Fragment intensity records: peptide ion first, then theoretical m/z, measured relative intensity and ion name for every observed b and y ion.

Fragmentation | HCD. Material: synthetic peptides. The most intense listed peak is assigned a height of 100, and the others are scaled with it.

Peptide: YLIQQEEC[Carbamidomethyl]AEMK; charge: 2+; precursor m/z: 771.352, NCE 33
-----
147.113 (17) (y1)
277.155 (100) (b2)
278.153 (31) (y2)
390.239 (7) (b3)
407.196 (6) (y3)
478.233 (13) (y4)
518.297 (4) (b4)
638.264 (19) (y5)
767.306 (17) (y6)
896.349 (28) (y7)
1024.407 (30) (y8)
1152.466 (19) (y9)
1265.550 (21) (y10)
-----

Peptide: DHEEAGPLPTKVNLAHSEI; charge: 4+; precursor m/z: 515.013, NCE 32
-----
132.102 (9) (y1)
253.093 (10) (b2)
291.611 (1) (b5^2+)
320.122 (4) (b6^2+)
348.177 (3) (y3)
368.648 (12) (b7^2+)
382.136 (7) (b3)
403.559 (6) (y11^3+)
473.605 (1) (y13^3+)
485.235 (7) (y4)
505.785 (12) (y9^2+)
511.178 (10) (b4)
516.291 (1) (y15^3+)
556.273 (6) (y5)
582.215 (6) (b5)
604.835 (78) (y11^2+)
639.237 (100) (b6)
661.377 (5) (y12^2+)
669.357 (2) (y6)
736.290 (2) (b7)
751.386 (1) (b14^2+)
783.400 (7) (y7)
849.374 (2) (b8)
882.468 (6) (y8)
1010.563 (3) (y9)
1111.611 (2) (y10)
-----

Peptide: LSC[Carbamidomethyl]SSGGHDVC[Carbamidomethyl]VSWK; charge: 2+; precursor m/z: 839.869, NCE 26
-----
147.113 (29) (y1)
201.123 (6) (b2)
333.192 (47) (y2)
361.154 (7) (b3)
420.224 (84) (y3)
448.186 (4) (b4)
519.293 (21) (y4)
535.218 (7) (b5)
572.764 (8) (y10^2+)
580.727 (5) (b11^2+)
616.280 (10) (y11^2+)
659.796 (20) (y12^2+)
673.777 (9) (b13^2+)
679.323 (44) (y5)
739.811 (100) (y13^2+)
778.392 (22) (y6)
783.327 (81) (y14^2+)
786.320 (23) (b8)
893.419 (31) (y7)
901.347 (29) (b9)
1000.415 (34) (b10)
1030.477 (25) (y8)
1087.499 (20) (y9)
1144.520 (41) (y10)
1160.446 (19) (b11)
1231.552 (46) (y11)
1259.514 (53) (b12)
1318.584 (36) (y12)
1346.546 (35) (b13)
1478.615 (6) (y13)
1532.626 (13) (b14)
-----

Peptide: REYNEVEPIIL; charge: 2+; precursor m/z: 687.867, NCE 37
-----
132.102 (4) (y1)
245.186 (21) (y2)
286.151 (2) (b2)
346.654 (4) (b5^2+)
396.188 (4) (b6^2+)
449.214 (1) (b3)
455.323 (3) (y4)
460.709 (1) (b7^2+)
509.235 (2) (b8^2+)
563.257 (6) (b4)
692.300 (45) (b5)
791.368 (23) (b6)
920.411 (100) (b7)
1017.464 (6) (b8)
1130.548 (33) (b9)
1243.632 (1) (b10)
-----

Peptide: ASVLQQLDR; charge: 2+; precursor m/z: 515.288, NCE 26
-----
159.076 (11) (b2)
175.119 (9) (y1)
258.145 (24) (b3)
290.146 (14) (y2)
330.177 (7) (y5^2+)
371.229 (15) (b4)
386.719 (20) (y6^2+)
403.230 (17) (y3)
436.253 (19) (y7^2+)
479.769 (6) (y8^2+)
499.287 (4) (b5)
531.289 (51) (y4)
627.346 (3) (b6)
659.347 (100) (y5)
740.430 (2) (b7)
772.431 (88) (y6)
871.500 (18) (y7)
958.532 (3) (y8)
-----

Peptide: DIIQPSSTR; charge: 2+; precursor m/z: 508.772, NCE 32
-----
175.119 (3) (y1)
229.118 (30) (b2)
274.145 (4) (y5^2+)
276.167 (1) (y2)
342.202 (7) (b3)
363.199 (2) (y3)
450.231 (5) (y4)
547.283 (100) (y5)
675.342 (25) (y6)
788.426 (17) (y7)
-----

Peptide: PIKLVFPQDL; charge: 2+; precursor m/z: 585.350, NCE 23
-----
132.102 (4) (y1)
211.144 (18) (b2)
247.129 (25) (y2)
339.239 (18) (b3)
375.187 (4) (y3)
452.323 (11) (b4)
462.289 (32) (b8^2+)
472.240 (100) (y4)
519.803 (79) (b9^2+)
551.392 (64) (b5)
619.309 (71) (y5)
698.460 (86) (b6)
795.513 (4) (b7)
831.461 (7) (y7)
923.571 (18) (b8)
959.556 (29) (y8)
1038.598 (4) (b9)
1072.640 (7) (y9)
-----

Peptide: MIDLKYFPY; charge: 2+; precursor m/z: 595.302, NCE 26
-----
182.081 (2) (y1)
245.132 (36) (b2)
279.134 (100) (y2)
360.159 (18) (b3)
426.202 (7) (y3)
456.238 (2) (b7^2+)
473.243 (5) (b4)
504.765 (5) (b8^2+)
529.781 (2) (y8^2+)
589.266 (1) (y4)
601.338 (3) (b5)
717.361 (11) (y5)
764.401 (13) (b6)
830.445 (12) (y6)
911.470 (56) (b7)
945.472 (87) (y7)
1058.556 (14) (y8)
-----

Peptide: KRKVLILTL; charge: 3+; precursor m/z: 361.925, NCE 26
-----
132.102 (90) (y1)
233.150 (25) (y2)
313.229 (8) (b5^2+)
346.234 (4) (y3)
369.771 (63) (b6^2+)
426.313 (96) (b7^2+)
459.318 (6) (y4)
476.837 (100) (b8^2+)
512.367 (2) (b4)
625.451 (16) (b5)
738.535 (29) (b6)
851.619 (2) (b7)
-----